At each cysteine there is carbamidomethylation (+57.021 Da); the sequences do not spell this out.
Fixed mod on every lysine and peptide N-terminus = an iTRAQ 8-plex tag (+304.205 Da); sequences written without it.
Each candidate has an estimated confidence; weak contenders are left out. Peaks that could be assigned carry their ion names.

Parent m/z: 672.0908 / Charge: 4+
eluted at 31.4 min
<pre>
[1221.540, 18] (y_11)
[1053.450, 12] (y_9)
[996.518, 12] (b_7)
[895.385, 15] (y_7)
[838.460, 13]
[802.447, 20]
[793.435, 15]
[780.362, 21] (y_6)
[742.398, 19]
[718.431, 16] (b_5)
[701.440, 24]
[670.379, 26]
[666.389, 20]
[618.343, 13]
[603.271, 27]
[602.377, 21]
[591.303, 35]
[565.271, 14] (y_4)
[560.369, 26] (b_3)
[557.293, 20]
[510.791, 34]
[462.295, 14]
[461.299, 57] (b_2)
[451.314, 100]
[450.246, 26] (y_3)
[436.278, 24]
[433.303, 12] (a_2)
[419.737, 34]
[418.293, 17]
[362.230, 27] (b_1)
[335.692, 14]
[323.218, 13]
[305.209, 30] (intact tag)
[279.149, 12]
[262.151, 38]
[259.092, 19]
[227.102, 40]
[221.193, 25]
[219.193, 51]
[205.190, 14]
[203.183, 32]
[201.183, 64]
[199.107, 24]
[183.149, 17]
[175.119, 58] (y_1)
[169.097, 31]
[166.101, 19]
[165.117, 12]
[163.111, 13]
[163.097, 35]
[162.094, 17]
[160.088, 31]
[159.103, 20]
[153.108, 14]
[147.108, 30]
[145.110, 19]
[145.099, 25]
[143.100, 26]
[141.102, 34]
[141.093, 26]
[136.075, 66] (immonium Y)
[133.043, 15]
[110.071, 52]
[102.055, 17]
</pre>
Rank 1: GVVTGYDNAVALPASADSQDFQR
Probability correct: 99%
Calculated monoisotopic mass: 2684.3349 Da | Precursor mass error: -0.3 ppm | Share of listed intensity explained: 24% | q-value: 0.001 | Taxon: Microcystis aeruginosa | Observed mass: 2684.334 Da | Residues whose order the peaks leave open: T4-G5, Y6-D7, N8-L12, P13-A14, S15-A16, S18-Q19, F21-Q22

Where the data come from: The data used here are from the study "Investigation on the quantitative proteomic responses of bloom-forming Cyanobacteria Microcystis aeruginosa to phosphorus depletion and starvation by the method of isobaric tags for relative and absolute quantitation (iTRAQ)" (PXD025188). In terms of species, the sample is from Microcystis aeruginosa. Sample details: strain: FACHB-905; material: cells; medium: BG-11 with varied phosphorus; time: 7 days; mixed conditions: phosphorus 5.4 mg/L (2 replicates), 0.054 mg/L (3 replicates), 0 mg/L (3 replicates); fraction: SCX fraction 10. The enzyme used for digestion was trypsin. Instrument: Q Exactive HF (fragmentation by HCD).